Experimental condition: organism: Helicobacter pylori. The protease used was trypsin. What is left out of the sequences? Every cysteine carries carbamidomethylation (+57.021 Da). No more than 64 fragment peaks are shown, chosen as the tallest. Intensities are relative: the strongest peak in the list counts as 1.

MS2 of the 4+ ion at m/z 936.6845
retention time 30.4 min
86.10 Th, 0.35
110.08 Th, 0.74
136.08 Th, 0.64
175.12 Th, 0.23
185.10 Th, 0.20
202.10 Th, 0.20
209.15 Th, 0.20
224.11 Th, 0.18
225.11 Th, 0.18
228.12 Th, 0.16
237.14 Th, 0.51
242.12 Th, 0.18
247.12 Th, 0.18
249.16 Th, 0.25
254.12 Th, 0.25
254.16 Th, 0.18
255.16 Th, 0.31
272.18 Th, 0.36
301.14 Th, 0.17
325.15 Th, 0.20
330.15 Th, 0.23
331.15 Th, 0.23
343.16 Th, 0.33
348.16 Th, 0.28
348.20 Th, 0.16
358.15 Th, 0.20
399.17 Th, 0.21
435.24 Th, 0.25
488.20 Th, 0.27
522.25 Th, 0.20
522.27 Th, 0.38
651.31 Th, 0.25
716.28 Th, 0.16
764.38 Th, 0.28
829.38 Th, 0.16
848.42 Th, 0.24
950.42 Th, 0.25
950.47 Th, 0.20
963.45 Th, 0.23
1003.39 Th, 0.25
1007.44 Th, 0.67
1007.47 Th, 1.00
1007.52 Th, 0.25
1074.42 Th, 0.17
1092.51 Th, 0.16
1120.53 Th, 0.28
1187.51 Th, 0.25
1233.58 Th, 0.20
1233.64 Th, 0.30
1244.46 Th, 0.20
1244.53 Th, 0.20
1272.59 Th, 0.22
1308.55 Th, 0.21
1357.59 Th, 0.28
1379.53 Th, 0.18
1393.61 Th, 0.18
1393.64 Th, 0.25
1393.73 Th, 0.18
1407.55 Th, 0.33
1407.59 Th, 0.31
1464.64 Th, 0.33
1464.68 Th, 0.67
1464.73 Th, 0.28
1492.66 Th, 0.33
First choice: ASTTYIATDEDREGEAIGYHVACLIGGELESYPR - good, 90%
Modified residues: only the fixed ones
Chemical formula: C161H247N43O58S
Theoretical neutral mass: 3742.7421 Da
Precursor mass error: -8.9 ppm
Matched intensity: 29%
Protein: DNA topoisomerase 1 (topA, A0A7K1NZI5)
Taxon: Helicobacter pylori
Precursor neutral mass: 3742.709 Da
Order not shown by the fragments: A1-V21, G27-E28, Y32-P33
Fragment matches:
86.10 Th, 0.35 [n/a]
110.08 Th, 0.74 [n/a]
136.08 Th, 0.64 [n/a]
175.12 Th, 0.23 [y1]
185.10 Th, 0.20 [n/a]
202.10 Th, 0.20 [n/a]
209.15 Th, 0.20 [n/a]
224.11 Th, 0.18 [n/a]
225.11 Th, 0.18 [n/a]
228.12 Th, 0.16 [n/a]
237.14 Th, 0.51 [n/a]
242.12 Th, 0.18 [b3-H2O]
247.12 Th, 0.18 [n/a]
249.16 Th, 0.25 [n/a]
254.12 Th, 0.25 [n/a]
254.16 Th, 0.18 [y2-H2O]
255.16 Th, 0.31 [n/a]
272.18 Th, 0.36 [n/a]
301.14 Th, 0.17 [n/a]
325.15 Th, 0.20 [n/a]
330.15 Th, 0.23 [n/a]
331.15 Th, 0.23 [VAC internal]
343.16 Th, 0.33 [b4-H2O]
348.16 Th, 0.28 [n/a]
348.20 Th, 0.16 [n/a]
358.15 Th, 0.20 [GYH internal]
399.17 Th, 0.21 [n/a]
435.24 Th, 0.25 [y3]
488.20 Th, 0.27 [n/a]
522.25 Th, 0.20 [n/a]
522.27 Th, 0.38 [y4]
651.31 Th, 0.25 [y5]
716.28 Th, 0.16 [n/a]
764.38 Th, 0.28 [y6]
829.38 Th, 0.16 [n/a]
848.42 Th, 0.24 [n/a]
950.42 Th, 0.25 [n/a]
950.47 Th, 0.20 [y8]
963.45 Th, 0.23 [n/a]
1003.39 Th, 0.25 [n/a]
1007.44 Th, 0.67 [n/a]
1007.47 Th, 1.00 [y9]
1007.52 Th, 0.25 [n/a]
1074.42 Th, 0.17 [n/a]
1092.51 Th, 0.16 [n/a]
1120.53 Th, 0.28 [y10]
1187.51 Th, 0.25 [n/a]
1233.58 Th, 0.20 [n/a]
1233.64 Th, 0.30 [y11]
1244.46 Th, 0.20 [n/a]
1244.53 Th, 0.20 [n/a]
1272.59 Th, 0.22 [n/a]
1308.55 Th, 0.21 [n/a]
1357.59 Th, 0.28 [n/a]
1379.53 Th, 0.18 [n/a]
1393.61 Th, 0.18 [n/a]
1393.64 Th, 0.25 [y12]
1393.73 Th, 0.18 [n/a]
1407.55 Th, 0.33 [n/a]
1407.59 Th, 0.31 [n/a]
1464.64 Th, 0.33 [n/a]
1464.68 Th, 0.67 [n/a]
1464.73 Th, 0.28 [y13]
1492.66 Th, 0.33 [b14-H2O]